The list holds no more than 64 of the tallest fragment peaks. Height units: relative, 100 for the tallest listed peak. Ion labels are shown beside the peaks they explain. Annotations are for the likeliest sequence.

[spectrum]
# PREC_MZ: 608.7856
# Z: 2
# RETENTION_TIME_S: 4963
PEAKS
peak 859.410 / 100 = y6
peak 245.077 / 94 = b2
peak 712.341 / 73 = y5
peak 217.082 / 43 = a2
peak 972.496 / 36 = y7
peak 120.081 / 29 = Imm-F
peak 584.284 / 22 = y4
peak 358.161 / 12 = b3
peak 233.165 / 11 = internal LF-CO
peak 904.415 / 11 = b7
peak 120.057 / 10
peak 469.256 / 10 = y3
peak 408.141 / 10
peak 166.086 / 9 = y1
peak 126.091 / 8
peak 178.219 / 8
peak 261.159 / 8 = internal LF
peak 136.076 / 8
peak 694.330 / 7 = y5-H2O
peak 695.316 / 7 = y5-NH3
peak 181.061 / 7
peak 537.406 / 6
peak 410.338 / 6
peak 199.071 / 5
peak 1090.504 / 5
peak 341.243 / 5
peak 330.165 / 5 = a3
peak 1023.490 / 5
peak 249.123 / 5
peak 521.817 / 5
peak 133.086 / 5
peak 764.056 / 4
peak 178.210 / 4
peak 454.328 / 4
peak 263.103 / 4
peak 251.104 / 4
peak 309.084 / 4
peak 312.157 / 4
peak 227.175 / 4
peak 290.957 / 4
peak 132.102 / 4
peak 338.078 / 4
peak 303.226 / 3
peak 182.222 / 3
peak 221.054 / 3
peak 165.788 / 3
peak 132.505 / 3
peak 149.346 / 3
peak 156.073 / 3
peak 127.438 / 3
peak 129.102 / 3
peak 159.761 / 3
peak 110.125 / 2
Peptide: DELFQDRFF
How sure: almost certain
Theoretical neutral mass: 1215.5560 Da
Backbone bonds with an ion: 7 of 8
Residues whose order the peaks leave open: D1-E2

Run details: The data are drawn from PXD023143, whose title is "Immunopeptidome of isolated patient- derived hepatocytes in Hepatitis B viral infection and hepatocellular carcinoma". The sample was taken from Homo sapiens. The spectra come from peptides that were not subjected to protease digestion. The mass spectrometer used was Orbitrap Fusion Lumos, with HCD as the fragmentation method.